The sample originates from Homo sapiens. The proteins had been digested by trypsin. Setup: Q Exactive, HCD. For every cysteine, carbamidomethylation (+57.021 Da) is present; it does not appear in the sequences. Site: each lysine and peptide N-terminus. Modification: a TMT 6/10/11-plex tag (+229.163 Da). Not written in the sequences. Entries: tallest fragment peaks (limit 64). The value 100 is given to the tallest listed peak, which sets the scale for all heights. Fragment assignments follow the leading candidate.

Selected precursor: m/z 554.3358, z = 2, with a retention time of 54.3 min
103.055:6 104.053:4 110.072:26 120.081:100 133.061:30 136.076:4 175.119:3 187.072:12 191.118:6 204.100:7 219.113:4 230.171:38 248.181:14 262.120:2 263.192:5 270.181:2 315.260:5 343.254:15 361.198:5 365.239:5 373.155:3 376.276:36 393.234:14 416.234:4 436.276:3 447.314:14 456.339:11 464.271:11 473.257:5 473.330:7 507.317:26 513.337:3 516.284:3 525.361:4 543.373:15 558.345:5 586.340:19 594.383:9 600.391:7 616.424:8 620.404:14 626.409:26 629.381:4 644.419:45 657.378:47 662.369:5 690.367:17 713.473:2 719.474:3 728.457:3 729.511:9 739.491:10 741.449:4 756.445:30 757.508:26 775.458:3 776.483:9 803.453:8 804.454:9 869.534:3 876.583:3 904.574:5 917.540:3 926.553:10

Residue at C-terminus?
Asparagine, symbol N.

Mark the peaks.
133.061 [y1+], 204.100 [y2+], 343.254 [b1+], 456.339 [b2+], 543.373 [b3+], 644.419 [b4+], 757.508 [b5+], 904.574 [b6+], 187.072 [y2-NH3+], 525.361 [b3-H2O+], 626.409 [b4-H2O+], 739.491 [b5-H2O+], 315.260 [a1+], 616.424 [a4+], 729.511 [a5+], 876.583 [a6+], 120.081 [Imm-F], 230.171 [whole tag]

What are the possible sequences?
LLSTLFAN
Certainty: firm, 99%
Next best: none in contention

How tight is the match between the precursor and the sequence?
Theoretical m/z = 554.3342, thus error = +2.9 ppm.

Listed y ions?
y1 and y2.

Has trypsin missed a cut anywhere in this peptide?
None present.

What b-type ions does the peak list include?
b1, b2, b3, b4, b5 and b6.